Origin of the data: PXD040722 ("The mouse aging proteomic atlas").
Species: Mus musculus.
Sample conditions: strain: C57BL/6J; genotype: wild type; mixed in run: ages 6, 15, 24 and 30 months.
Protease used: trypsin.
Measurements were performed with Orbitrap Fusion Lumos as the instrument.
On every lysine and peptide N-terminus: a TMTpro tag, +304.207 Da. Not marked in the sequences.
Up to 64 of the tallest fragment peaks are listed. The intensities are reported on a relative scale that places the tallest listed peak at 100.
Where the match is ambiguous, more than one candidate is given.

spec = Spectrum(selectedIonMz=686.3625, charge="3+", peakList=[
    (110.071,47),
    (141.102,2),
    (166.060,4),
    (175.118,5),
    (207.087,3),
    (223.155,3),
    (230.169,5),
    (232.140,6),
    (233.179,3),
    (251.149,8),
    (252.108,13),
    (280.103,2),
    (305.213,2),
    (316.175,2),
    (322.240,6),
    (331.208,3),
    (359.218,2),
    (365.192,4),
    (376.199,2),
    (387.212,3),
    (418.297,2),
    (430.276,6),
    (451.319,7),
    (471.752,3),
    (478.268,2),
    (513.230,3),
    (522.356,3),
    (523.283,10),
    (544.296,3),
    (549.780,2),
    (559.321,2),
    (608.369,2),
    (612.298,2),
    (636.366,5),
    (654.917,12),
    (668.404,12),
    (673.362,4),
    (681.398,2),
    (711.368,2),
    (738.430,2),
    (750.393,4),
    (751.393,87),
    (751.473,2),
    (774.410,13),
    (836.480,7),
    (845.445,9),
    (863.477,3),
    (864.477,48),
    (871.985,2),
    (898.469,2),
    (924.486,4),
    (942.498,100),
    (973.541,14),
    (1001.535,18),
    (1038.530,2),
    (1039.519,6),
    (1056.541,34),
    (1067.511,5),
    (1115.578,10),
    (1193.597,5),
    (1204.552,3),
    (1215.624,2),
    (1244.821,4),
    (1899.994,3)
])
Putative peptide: W(+31.99)IDIHNPATNEVVGR [probable, 90%]
Molecular formula: C84[13C]7H142N24[15N]2O28
Calculated monoisotopic mass: 2056.0662 Da
Intensity explained: 82%
Cleavages seen: 14 of 14
Order not shown by the fragments: none
Fragment ions:
| m/z | ion |
|---|---|
| 175.118 | y1 |
| 232.140 | y2 |
| 331.208 | y3 |
| 430.276 | y4 |
| 559.321 | y5 |
| 673.362 | y6 |
| 774.410 | y7 |
| 845.445 | y8 |
| 942.498 | y9 |
| 471.752 | y9^2 |
| 1056.541 | y10 |
| 1193.597 | y11 |
| 523.283 | b1 |
| 636.366 | b2 |
| 751.393 | b3 |
| 864.477 | b4 |
| 1001.535 | b5 |
| 1115.578 | b6 |
| 924.486 | y9-H2O |
| 1038.530 | y10-H2O |
| 1039.519 | y10-NH3 |
| 549.780 | b6-NH3^2 |
| 608.369 | a2 |
| 836.480 | a4 |
| 973.541 | a5 |
| 223.155 | int(IH-CO) |
| 251.149 | int(IH) |
| 252.108 | int(HN) |
| 365.192 | int(IHN) |
| 513.230 | int(PATNE) |
| 612.298 | int(PATNEV) |
| 110.071 | Imm-H |
| 305.213 | tag ion |